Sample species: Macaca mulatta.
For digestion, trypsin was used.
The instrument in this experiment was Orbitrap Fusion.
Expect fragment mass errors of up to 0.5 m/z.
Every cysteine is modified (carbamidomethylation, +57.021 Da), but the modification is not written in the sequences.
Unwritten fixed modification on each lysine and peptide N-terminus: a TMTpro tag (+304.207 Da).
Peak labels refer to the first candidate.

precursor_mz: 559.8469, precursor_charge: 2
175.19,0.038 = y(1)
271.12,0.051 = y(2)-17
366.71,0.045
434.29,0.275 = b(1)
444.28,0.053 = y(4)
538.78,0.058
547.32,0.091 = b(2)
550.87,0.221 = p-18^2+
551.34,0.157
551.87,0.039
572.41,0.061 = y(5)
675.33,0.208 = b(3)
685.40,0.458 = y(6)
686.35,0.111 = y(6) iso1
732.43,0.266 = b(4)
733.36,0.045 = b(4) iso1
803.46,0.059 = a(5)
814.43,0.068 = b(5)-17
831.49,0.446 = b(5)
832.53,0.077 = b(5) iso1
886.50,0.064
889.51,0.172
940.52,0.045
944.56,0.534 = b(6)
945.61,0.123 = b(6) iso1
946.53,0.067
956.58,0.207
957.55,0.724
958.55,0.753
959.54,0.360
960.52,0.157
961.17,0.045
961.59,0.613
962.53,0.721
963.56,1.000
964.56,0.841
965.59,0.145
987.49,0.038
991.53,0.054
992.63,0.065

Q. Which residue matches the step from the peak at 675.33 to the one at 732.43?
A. That is a gap of 57.10, so it matches glycine (G) (residue mass 57.02).

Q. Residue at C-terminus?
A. Residue: arginine (R).

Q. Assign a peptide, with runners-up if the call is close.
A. ELQGVLR (99%)

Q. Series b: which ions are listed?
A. b1, b2, b3, b4, b5 and b6.